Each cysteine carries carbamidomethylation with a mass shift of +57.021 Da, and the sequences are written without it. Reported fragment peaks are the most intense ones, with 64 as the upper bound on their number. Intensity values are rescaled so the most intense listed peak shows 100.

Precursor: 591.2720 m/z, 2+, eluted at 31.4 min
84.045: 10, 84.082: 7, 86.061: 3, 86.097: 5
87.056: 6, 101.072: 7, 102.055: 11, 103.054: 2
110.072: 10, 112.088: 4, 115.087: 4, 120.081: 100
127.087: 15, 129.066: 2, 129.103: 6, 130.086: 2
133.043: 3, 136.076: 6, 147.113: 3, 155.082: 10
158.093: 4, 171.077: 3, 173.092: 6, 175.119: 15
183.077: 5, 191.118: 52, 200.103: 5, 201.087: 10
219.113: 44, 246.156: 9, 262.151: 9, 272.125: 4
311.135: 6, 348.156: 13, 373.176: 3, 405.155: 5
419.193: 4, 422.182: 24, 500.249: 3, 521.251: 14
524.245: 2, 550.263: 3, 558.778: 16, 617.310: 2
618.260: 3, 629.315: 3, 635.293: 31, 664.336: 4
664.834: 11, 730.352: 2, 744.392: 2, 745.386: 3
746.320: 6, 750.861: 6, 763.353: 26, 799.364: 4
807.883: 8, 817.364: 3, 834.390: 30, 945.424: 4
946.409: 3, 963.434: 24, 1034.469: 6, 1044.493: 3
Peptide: FAEAQNVCSR
Estimated confidence: very high, 99%
PTMs: only the fixed ones
Monoisotopic mass: 1180.5295 Da
Explained intensity: 75%
From protein: Proteoglycan 3 (PRG3, Q9Y2Y8)
Residues the ladder does not order: none
Ions assigned:
84.045: 10 (E-H2O immonium), 84.082: 7 (?), 86.061: 3 (?), 86.097: 5 (?)
87.056: 6 (N immonium), 101.072: 7 (Q immonium), 102.055: 11 (E immonium), 103.054: 2 (?)
110.072: 10 (?), 112.088: 4 (R-NH3 immonium), 115.087: 4 (?), 120.081: 100 (F immonium)
127.087: 15 (?), 129.066: 2 (?), 129.103: 6 (?), 130.086: 2 (?)
133.043: 3 (C(cam) immonium), 136.076: 6 (?), 147.113: 3 (?), 155.082: 10 (?)
158.093: 4 (y1-NH3), 171.077: 3 (?), 173.092: 6 (AE-CO internal), 175.119: 15 (y1)
183.077: 5 (AE-H2O internal), 191.118: 52 (a2), 200.103: 5 (AQ internal), 201.087: 10 (AE internal)
219.113: 44 (b2), 246.156: 9 (?), 262.151: 9 (y2), 272.125: 4 (AEA internal)
311.135: 6 (?), 348.156: 13 (b3), 373.176: 3 (y6-H2O(2+)), 405.155: 5 (y3-NH3)
419.193: 4 (b4), 422.182: 24 (y3), 500.249: 3 (?), 521.251: 14 (y4)
524.245: 2 (?), 550.263: 3 (?), 558.778: 16 (?), 617.310: 2 (?)
618.260: 3 (?), 629.315: 3 (?), 635.293: 31 (y5), 664.336: 4 (?)
664.834: 11 (?), 730.352: 2 (?), 744.392: 2 (?), 745.386: 3 (?)
746.320: 6 (y6-NH3), 750.861: 6 (?), 763.353: 26 (y6), 799.364: 4 (?)
807.883: 8 (?), 817.364: 3 (y7-NH3), 834.390: 30 (y7), 945.424: 4 (y8-H2O)
946.409: 3 (y8-NH3), 963.434: 24 (y8), 1034.469: 6 (y9), 1044.493: 3 (?)

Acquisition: Sample: Homo sapiens. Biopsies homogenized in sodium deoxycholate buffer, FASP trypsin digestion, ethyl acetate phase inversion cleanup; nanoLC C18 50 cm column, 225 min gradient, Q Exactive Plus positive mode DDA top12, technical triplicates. Recorded for this sample: material: colon mucosa biopsy (sigmoid); clinical group: ulcerative colitis (non-inflamed tissue); method: nanoLC C18, Q Exactive Plus, positive DDA, label-free. Fragmentation was done with HCD.